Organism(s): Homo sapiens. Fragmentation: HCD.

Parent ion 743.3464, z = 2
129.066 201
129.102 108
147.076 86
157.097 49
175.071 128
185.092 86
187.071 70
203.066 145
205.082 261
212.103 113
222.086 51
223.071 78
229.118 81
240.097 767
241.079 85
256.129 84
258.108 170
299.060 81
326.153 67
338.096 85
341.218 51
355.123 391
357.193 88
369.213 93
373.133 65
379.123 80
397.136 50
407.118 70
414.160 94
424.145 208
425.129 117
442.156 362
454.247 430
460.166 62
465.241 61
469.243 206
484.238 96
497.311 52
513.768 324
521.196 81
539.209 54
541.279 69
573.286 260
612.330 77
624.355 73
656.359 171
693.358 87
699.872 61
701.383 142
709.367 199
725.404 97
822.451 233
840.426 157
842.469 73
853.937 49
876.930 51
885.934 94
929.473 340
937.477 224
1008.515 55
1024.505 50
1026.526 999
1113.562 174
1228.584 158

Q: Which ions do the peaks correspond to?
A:
205.082	y2
573.286	y6
701.383	y7
929.473	y9
465.241	y9++
1026.526	y10
513.768	y10++
1113.562	y11
1228.584	y12
258.108	b2
373.133	b3
460.166	b4
187.071	y2-H2O
1008.515	y10-H2O
240.097	b2-H2O
241.079	b2-NH3
355.123	b3-H2O
442.156	b4-H2O
539.209	b5-H2O
157.097	internal SP-CO
175.071	internal DS-CO
185.092	internal SP
203.066	internal DS
229.118	internal LD
256.129	internal PSA
326.153	internal PPM
357.193	internal PMK
369.213	internal PSAL
454.247	internal PPMK
484.238	internal PSALD
541.279	internal PMKPS

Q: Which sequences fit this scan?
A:
  EQDSPPMKPSALDA | confident, 99%